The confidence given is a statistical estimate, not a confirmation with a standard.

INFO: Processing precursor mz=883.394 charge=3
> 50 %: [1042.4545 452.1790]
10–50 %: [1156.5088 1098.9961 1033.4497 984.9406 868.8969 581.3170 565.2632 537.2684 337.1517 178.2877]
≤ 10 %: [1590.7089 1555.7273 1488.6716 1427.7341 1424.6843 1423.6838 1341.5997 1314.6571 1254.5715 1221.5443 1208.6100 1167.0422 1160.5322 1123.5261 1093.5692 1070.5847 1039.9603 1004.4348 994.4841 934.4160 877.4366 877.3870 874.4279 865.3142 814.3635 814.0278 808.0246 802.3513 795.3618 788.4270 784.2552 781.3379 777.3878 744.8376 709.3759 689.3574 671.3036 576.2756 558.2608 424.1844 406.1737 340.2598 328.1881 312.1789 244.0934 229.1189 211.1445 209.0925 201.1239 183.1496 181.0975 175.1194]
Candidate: [Gln->pyro-Glu]-QPQDIDTMFTFSMEGNNQPTAHR
P(correct): 99%
Modifications: cyclisation to pyroglutamate on the N-terminus
Formula: C112H166N32O39S2
Monoisotopic mass: 2647.1431 Da
Identified fragments:
175.1194 y1
312.1789 y2
581.3170 y5
709.3759 y6
994.4841 y9
1123.5261 y10
1254.5715 y11
1341.5997 y12
671.3036 y12++
1488.6716 y13
744.8376 y13++
795.3618 y14++
868.8969 y15++
934.4160 y16++
984.9406 y17++
1042.4545 y18++
1098.9961 y19++
1156.5088 y20++
814.0278 y21+++
209.0925 b2
337.1517 b3
452.1790 b4
565.2632 b5
781.3379 b7
1033.4497 y18-H2O++
181.0975 a2
424.1844 a4
537.2684 a5
877.3870 parent-H2O+++
201.1239 internal DI-CO
229.1189 internal DI
244.0934 internal QD
814.3635 y21+++ isotope

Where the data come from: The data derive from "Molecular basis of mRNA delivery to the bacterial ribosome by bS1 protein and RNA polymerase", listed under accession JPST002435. Source organism: Escherichia coli. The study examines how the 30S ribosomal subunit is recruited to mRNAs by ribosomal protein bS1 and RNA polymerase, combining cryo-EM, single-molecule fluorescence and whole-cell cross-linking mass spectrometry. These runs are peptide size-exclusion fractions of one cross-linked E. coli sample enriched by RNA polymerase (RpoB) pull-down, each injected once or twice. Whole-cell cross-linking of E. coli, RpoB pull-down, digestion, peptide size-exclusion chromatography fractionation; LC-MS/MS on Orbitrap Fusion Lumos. The sample: fraction: peptide SEC fraction 8. The protein sample was treated with trypsin for digestion. Instrument: Orbitrap Fusion Lumos (fragmentation by HCD).